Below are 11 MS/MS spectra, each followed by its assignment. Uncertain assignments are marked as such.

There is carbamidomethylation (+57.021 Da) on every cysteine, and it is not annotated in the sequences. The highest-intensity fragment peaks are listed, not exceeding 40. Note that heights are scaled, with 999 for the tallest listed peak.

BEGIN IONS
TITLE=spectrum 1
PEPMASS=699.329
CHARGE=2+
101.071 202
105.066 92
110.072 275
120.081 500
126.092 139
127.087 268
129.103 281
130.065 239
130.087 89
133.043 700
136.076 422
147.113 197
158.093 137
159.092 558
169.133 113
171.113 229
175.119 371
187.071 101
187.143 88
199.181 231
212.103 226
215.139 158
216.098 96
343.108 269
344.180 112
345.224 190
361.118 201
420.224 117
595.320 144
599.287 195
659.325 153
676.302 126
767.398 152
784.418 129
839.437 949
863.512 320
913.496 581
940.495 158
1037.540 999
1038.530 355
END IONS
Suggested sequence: EACPTPFSGYLR 95%
Calculated monoisotopic mass: 1396.6445 Da
Fragment assignments: {"imm F": 120.081, "imm C(cam)": 133.043, "imm Y": 136.076, "y1-NH3": 158.093, "y1": 175.119, "b3-H2O": 343.108, "b3": 361.118, "y7++": 420.224, "y5": 595.320, "y10++": 599.287, "y7": 839.437, "y8": 940.495, "y9": 1037.540}

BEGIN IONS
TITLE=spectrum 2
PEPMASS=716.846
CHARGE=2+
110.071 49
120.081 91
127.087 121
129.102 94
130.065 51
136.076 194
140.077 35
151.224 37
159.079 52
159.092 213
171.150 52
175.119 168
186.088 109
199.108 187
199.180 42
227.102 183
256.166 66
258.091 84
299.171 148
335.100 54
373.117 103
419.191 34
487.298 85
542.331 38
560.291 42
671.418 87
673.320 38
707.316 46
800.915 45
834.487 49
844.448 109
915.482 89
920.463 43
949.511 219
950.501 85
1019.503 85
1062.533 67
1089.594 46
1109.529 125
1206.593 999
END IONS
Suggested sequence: none found

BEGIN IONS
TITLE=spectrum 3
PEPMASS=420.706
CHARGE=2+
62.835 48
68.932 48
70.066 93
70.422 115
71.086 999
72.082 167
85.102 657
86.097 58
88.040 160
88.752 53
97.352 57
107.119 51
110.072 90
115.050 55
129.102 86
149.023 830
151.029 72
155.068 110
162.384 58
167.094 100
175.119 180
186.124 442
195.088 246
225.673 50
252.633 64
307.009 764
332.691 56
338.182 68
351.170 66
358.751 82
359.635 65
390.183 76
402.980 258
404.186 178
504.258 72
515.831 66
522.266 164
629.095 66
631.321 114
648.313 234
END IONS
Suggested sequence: unidentified

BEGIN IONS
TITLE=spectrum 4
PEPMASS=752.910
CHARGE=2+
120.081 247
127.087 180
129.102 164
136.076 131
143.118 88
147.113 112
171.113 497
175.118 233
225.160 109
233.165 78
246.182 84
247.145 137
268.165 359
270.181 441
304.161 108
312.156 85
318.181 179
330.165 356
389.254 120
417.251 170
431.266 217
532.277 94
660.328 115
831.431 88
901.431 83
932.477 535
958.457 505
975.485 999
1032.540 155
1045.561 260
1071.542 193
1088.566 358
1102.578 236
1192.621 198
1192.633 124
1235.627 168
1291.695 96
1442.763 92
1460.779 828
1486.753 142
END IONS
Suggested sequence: no reliable match

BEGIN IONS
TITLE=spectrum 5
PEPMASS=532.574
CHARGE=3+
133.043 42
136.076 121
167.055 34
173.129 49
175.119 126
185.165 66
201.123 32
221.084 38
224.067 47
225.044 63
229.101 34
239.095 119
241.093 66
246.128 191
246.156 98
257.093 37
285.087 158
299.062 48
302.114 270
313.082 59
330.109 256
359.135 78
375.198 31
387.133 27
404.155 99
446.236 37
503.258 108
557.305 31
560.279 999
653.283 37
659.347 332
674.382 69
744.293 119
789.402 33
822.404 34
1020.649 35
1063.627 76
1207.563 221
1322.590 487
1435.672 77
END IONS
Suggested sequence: CLDGNCYRPGIDR 70%
Fragment assignments: {"a1": 133.043, "imm Y": 136.076, "y1": 175.119, "a2": 246.128, "y5": 557.305, "y11-NH3++": 653.283, "y10": 1207.563, "y11": 1322.590, "y12": 1435.672}

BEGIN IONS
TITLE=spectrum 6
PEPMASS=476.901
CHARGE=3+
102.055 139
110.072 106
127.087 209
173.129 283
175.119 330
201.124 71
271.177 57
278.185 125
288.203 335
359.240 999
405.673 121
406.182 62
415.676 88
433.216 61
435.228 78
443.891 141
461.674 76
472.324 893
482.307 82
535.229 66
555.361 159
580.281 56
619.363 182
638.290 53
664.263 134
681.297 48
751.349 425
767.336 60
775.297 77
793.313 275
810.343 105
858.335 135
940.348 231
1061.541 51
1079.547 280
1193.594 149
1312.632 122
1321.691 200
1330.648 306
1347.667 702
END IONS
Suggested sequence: KNHEEEMKDLR 75%
Fragment assignments: {"imm E": 102.055, "imm H": 110.072, "y1": 175.119, "y2-NH3": 271.177, "y2": 288.203, "b5": 638.290, "b6": 767.336}

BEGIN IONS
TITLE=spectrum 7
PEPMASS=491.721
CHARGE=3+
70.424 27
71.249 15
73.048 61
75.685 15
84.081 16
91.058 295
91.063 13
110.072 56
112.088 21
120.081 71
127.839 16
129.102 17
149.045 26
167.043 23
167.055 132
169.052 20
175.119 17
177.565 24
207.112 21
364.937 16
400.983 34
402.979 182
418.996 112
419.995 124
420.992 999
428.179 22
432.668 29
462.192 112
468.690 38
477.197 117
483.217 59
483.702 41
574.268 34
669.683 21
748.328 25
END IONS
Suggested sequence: not identified

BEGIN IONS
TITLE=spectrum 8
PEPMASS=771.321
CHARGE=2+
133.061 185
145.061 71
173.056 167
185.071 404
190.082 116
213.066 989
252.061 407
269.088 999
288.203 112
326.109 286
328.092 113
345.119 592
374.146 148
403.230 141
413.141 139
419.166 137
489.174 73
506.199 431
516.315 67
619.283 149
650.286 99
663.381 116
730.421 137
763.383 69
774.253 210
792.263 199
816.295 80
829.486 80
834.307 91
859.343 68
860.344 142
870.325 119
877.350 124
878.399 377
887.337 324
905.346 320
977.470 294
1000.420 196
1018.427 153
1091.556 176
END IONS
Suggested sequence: no peptide assigned

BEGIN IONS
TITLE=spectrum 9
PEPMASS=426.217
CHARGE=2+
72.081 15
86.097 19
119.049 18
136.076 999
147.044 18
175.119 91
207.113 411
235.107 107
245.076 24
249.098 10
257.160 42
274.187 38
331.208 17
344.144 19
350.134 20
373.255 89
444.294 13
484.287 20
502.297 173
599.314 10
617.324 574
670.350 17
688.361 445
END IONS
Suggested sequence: YADEVVR 95%
Calculated monoisotopic mass: 850.4185 Da
Fragment assignments: {"imm V": 72.081, "imm Y": 136.076, "y1": 175.119, "a2": 207.113, "b2": 235.107, "int(DE)": 245.076, "y2-NH3": 257.160, "y2": 274.187, "int(DEV)": 344.144, "b3": 350.134, "y3": 373.255, "y4-H2O": 484.287, "y4": 502.297, "y5-H2O": 599.314, "y5": 617.324, "y6-H2O": 670.350, "y6": 688.361}

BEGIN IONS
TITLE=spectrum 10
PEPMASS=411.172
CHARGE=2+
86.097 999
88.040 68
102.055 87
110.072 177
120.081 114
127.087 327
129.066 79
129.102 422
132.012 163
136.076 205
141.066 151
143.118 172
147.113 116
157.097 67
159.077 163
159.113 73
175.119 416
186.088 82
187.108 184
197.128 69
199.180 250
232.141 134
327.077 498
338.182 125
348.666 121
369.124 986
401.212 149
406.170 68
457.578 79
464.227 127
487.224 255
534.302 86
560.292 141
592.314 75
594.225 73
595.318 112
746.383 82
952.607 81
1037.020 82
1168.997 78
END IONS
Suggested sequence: none found

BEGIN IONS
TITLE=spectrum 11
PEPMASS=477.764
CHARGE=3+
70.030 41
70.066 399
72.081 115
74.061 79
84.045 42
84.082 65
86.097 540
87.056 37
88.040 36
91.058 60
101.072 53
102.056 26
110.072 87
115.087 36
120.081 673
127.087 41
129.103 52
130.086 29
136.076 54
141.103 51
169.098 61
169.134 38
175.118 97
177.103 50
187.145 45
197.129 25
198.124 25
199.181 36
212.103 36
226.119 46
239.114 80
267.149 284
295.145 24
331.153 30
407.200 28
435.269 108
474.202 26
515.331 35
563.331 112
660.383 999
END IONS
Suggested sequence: unidentified

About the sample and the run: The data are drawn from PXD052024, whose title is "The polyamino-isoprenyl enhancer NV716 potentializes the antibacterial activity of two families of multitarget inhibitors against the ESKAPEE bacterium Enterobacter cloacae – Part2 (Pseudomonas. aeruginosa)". The sample was taken from Pseudomonas aeruginosa BWHPSA046. The proteins were cleaved with trypsin. The mass spectrometer used for acquisition was Q Exactive Plus. Note that fragments of known charge are reported as if singly charged.